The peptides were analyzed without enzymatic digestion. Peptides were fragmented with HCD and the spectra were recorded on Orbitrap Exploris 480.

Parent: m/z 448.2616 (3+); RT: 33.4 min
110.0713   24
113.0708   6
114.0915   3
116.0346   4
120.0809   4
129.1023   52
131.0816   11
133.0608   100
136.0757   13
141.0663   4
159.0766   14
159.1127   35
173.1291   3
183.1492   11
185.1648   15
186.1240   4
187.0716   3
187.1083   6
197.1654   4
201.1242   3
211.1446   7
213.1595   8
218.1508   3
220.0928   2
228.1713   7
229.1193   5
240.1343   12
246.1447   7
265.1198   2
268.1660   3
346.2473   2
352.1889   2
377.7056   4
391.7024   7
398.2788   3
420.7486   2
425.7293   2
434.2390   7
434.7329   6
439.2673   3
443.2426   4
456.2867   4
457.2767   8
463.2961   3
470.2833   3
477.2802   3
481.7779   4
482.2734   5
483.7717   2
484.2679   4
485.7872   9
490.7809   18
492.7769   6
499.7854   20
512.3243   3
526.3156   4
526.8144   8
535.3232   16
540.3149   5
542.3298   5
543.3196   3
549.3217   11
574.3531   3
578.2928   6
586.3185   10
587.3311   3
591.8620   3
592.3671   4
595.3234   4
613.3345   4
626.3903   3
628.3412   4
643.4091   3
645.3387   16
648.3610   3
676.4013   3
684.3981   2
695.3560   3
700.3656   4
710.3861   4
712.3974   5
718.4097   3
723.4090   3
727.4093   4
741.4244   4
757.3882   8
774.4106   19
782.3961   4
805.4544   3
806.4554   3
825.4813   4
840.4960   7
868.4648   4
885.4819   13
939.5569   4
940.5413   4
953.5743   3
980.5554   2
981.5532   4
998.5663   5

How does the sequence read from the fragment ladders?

For the precursor at m/z 448.2616 in charge state 3+, the neutral mass is 1341.763 Da.

y ions in order from the C-terminus, measured from water plus a proton (19.018):
y1 133.0608: +114.0430 = N
y2 246.1447: +113.0839 = L/I
y 643.4091: +397.2644 = a gap that this step does not resolve
Between the last y ion and the whole peptide (MH+): 699.36 = a gap that this step does not resolve

Reading the b ions from the N-terminus, with a proton (1.007) as the start:
b2 159.0766: +158.0693 = perhaps A + S, or G + T (order unknown)
b 457.2767: +298.2001 = a gap that this step does not resolve
b 586.3185: +129.0418 = E
b 700.3656: +114.0471 = N
b 757.3882: +57.0226 = G
b 885.4819: +128.0937 = K
b 998.5663: +113.0844 = L/I
Subtract the last b ion from the whole peptide (MH+, less water): 326.19 = a gap that this step does not resolve

Across the two ladders, b 998.5663 to the complement of y 246.1447: 99.07 = V

Partial sequence: [158.0693 Da][298.2001 Da]ENGKLVLN. Any L could be I.

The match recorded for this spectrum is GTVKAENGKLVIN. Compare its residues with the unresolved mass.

158.0693 = GT (calculated 158.069)
298.2001 = VKA (calculated 298.200)
Its calculated mass is 1341.762 Da, and the precursor gives 1341.763.

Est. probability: 99%
Fragment ions:
y1-NH3	116.0346
a2	131.0816
y1	133.0608
b2-H2O	141.0663
b2	159.0766
y2-NH3	229.1193
b3-H2O	240.1343
y2	246.1447
int GKLV	398.2788
b9-H2O^2	434.2390
b9-NH3^2	434.7329
b5-H2O	439.2673
b9^2	443.2426
b5	457.2767
b10-H2O^2	490.7809
b10^2	499.7854
b11-H2O^2	540.3149
y10^2	543.3196
b11^2	549.3217
b6	586.3185
y6-NH3	626.3903
y6	643.4091
b7	700.3656
b8	757.3882
b9-NH3	868.4648
b9	885.4819
b10-H2O	980.5554
b10	998.5663